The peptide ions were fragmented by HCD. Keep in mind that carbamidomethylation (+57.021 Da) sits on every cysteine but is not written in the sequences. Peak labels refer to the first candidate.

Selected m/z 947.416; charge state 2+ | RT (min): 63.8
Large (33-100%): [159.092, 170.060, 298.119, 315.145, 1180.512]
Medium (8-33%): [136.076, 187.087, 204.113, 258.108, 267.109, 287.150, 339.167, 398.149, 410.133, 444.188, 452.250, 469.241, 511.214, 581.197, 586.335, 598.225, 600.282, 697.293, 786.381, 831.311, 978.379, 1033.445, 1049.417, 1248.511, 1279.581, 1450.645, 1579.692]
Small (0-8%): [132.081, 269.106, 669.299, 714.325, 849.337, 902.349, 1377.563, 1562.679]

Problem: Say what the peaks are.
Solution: 469.241 y(4); 600.282 y(5) +M; 786.381 y(7) +SV; 1033.445 y(9) +SC; 1180.512 y(10) +F; 1279.581 y(11) +V; 1450.645 y(13) +GN; 1579.692 y(14) +Q(deam); 315.145 b(2) +WQ; 444.188 b(3) +Q(deam); 714.325 b(6) +GNV; 298.119 b(2)-NH3; 598.225 b(5)-NH3; 697.293 b(6)-NH3; 287.150 a(2); 258.108 int QQ(deam); 267.109 int HE; 269.106 int MH; 398.149 int MHE; 159.092 imm W

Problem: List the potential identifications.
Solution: WQQ(deam)GNVFSCSVMHEAL [99%]